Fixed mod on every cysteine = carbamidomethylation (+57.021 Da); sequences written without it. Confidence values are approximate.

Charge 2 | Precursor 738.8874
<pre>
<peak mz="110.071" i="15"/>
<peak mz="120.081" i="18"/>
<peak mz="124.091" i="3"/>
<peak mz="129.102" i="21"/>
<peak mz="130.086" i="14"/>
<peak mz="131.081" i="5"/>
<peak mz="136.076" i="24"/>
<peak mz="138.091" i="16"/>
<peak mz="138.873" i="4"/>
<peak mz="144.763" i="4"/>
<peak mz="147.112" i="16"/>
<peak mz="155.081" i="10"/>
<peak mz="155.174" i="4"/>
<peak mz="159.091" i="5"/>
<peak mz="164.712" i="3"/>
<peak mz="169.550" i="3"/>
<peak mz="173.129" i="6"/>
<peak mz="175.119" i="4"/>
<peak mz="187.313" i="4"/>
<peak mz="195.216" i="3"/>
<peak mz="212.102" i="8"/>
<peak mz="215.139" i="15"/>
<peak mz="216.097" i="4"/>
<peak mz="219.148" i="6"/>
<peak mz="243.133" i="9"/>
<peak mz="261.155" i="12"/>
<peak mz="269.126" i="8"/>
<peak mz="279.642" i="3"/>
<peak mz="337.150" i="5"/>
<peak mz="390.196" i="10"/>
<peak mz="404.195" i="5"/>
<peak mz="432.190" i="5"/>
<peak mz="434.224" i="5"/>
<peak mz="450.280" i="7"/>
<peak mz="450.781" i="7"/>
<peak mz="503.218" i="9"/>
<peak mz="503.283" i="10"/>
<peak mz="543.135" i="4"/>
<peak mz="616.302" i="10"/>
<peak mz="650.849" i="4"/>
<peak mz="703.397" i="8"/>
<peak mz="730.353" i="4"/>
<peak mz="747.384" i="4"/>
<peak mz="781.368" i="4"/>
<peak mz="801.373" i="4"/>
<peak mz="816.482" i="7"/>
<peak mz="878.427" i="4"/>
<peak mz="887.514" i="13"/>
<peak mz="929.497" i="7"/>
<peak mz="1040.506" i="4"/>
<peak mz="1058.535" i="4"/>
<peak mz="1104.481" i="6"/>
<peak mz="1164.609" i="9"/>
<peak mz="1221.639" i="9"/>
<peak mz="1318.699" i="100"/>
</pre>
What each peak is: 147.11 y1 +K; 261.16 y2 +N; 390.20 y3 +E; 503.28 y4 +I; 703.40 y6 +SI; 816.48 y7 +I; 887.51 y8 +A; 1164.61 y11 +GGY; 1221.64 y12 +G; 1318.70 y13 +P; 129.10 y1-H2O; 130.09 y1-NH3; 650.85 y13-H2O++; 131.08 a2; 155.08 int. PG; 212.10 int. PGG; 215.14 int. IE-CO; 243.13 int. IE; 269.13 int. PGGG; 432.19 int. PGGGY; 136.08 immonium Y
Best hit: SAPGGGYAISIIENK
Reliability: 99%
Mods: none | Molecular formula: C65H105N17O22 | Calculated monoisotopic mass: 1475.7620 Da | Precursor mass error: -1.2 ppm | Share of listed intensity explained: 61% | Backbone bonds with an ion: 10 of 14 | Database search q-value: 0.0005 | Order not fixed by the main ion series: S1-A2, G5-Y7, S10-I11

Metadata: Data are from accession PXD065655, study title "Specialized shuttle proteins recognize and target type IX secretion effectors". The biological source of the sample is Flavobacterium johnsoniae. Experimental condition: strain: CJ1827 (streptomycin-resistant derivative of ATCC 17061); material: cell lysate; medium: Casitone Yeast Extract (CYE); extract: anti-GFP co-immunoprecipitation after DSSO cross-linking. The proteins had been digested by trypsin. Which instrument? Q Exactive Plus. The software merged each recognised isotope cluster into one peak at charge 1.